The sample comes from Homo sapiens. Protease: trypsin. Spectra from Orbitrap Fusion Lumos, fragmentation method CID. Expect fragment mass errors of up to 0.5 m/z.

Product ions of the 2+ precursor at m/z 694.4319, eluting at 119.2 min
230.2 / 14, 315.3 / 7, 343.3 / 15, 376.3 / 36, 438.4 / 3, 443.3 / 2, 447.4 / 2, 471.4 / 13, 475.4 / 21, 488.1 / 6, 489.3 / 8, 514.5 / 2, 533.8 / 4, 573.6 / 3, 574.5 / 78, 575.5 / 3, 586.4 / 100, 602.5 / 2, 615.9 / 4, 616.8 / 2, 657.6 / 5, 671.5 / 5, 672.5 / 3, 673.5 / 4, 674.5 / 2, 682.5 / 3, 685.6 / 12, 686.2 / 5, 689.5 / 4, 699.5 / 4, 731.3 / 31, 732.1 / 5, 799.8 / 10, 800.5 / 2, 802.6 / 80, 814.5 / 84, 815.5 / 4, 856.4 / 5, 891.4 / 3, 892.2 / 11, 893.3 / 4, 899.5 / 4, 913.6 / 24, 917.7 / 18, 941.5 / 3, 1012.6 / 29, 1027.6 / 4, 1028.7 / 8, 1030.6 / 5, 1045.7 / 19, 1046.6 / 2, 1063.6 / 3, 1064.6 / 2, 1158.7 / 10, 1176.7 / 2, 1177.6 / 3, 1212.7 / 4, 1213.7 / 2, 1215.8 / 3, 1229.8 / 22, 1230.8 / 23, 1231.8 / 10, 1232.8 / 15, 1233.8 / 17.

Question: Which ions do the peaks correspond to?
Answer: 315.3 (a1), 343.3 (b1), 376.3 (y1), 443.3 (a2), 471.4 (b2), 475.4 (y2), 574.5 (y3), 575.5 (y3 isotope), 586.4 (b3), 682.5 (b4-NH3), 685.6 (prec-H2O^2), 689.5 (y4), 699.5 (b4), 802.6 (y5), 814.5 (b5), 815.5 (b5 isotope), 899.5 (y6-H2O), 913.6 (b6), 917.7 (y6), 1012.6 (b7), 1027.6 (y7-H2O), 1028.7 (y7-NH3), 1045.7 (y7), 1046.6 (y7 isotope)

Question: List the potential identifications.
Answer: (+229.16)-LQDLDVVK(+229.16) [0.99]

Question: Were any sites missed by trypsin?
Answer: Zero missed sites.

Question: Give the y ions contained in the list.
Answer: y1, y2, y3, y4, y5, y6 and y7.

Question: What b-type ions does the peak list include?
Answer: b1, b2, b3, b4, b5, b6 and b7.